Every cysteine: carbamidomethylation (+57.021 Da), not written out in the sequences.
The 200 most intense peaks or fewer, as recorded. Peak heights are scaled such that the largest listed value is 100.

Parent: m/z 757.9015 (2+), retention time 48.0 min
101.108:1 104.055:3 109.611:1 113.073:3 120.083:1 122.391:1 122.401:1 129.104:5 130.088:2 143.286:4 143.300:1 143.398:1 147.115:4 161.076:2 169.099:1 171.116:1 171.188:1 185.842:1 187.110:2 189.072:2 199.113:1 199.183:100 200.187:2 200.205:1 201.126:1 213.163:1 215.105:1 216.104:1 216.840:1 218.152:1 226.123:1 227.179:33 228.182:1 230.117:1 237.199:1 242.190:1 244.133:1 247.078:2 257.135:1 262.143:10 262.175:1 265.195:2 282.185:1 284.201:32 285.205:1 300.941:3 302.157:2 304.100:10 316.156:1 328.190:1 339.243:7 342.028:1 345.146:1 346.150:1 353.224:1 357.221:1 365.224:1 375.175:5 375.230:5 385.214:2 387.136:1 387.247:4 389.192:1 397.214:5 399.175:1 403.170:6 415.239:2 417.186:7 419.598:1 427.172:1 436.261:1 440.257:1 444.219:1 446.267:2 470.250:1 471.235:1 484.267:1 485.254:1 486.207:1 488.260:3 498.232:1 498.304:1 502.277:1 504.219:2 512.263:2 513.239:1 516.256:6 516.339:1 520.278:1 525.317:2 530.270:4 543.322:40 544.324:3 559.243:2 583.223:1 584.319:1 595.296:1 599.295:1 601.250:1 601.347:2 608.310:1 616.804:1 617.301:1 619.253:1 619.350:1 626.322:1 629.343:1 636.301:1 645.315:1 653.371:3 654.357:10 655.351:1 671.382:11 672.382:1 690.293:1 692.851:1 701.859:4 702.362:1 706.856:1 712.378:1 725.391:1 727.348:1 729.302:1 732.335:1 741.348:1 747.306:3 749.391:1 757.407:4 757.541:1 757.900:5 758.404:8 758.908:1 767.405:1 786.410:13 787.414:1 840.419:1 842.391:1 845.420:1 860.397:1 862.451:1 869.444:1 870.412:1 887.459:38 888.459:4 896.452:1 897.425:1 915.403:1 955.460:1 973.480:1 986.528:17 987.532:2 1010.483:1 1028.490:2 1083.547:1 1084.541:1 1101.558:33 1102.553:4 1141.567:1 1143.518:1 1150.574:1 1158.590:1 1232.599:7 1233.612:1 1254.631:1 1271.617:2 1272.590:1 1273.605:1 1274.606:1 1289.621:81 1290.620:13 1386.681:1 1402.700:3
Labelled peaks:
147.115 → y1 +K
218.152 → y2 +A
365.224 → y3 +F
767.405 → y7
896.452 → y8 +E
1158.590 → y10 +YV
1273.605 → y11 +D
1386.681 → y12 +L
242.190 → b2 +KL
520.278 → b4 +DY
619.350 → b5 +V
1150.574 → b10
130.088 → y1-17
201.126 → y2-17
636.301 → y6-18
101.108 → a1
749.391 → parent-17^2+
120.083 → Imm-F
1274.606 → y11 13C
Proposed sequence: KLDYVELSSDFAK (probable)
Modifications: none
Chemical formula: C69H107N15O23
Monoisotopic mass: 1513.7664 Da
Precursor mass error: +14.5 ppm
Matched intensity: 3%
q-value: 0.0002

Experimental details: Sample conditions: material: bacterial cells; medium: meat simulation medium; time: exponential growth phase. The protease here was trypsin. Fragmentation: HCD; instrument: Q Exactive HF-X.